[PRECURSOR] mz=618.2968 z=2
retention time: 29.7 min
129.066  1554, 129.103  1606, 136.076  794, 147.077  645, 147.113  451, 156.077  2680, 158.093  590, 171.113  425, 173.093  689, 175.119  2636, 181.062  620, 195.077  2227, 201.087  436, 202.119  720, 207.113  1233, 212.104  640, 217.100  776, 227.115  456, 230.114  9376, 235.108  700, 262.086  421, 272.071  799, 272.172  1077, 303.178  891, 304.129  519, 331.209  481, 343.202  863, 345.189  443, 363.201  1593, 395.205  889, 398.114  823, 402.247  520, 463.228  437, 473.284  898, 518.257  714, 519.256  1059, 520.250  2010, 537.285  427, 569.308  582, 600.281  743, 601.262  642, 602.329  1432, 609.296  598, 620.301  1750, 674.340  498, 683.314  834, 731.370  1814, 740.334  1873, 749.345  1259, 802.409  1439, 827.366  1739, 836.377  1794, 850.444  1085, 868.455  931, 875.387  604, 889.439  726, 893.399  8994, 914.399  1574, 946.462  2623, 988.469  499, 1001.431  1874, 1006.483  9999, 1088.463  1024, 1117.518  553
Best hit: TQLGSETSEAGR [secure, 99%]
Modifications: none
Elemental formula: C48H82N16O22
Error: +0.1 ppm
Measured neutral mass: 1234.579 Da
Order taken from the database: T1-Q2, S8-E9, A10-G11
Ion assignments: AG internal at 129.07; y1-NH3 at 158.09; LG internal at 171.11; EA-CO internal at 173.09; y1 at 175.12; EA internal at 201.09; a2 at 202.12; b2-H2O at 212.10; b2 at 230.11; y3 at 303.18; b3 at 343.20; y5 at 519.26; p-H2O 2+ at 609.30; y6 at 620.30; y7 at 749.35; y8 at 836.38; y9-H2O at 875.39; y9 at 893.40; y10-H2O at 988.47; y10 at 1006.48; y11-NH3 at 1117.52
Apparently also in the isolation window: EC[Carbamidomethyl]GSAEEAAGVR/2 at m/z 618.27, with y3 at 331.21; y4 at 402.25; y5 at 473.28; y6 at 602.33; y7 at 731.37; y8 at 802.41; y9 at 889.44; y10 at 946.46

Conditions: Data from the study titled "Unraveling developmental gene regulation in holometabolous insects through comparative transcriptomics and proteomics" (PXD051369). Sample from Bombyx mori. Recorded for this sample: material: whole animal; time: pupa, day 3 post-pupation; stage: pupa. Protease for the digest: trypsin. Acquisition: HCD on Orbitrap Exploris 480.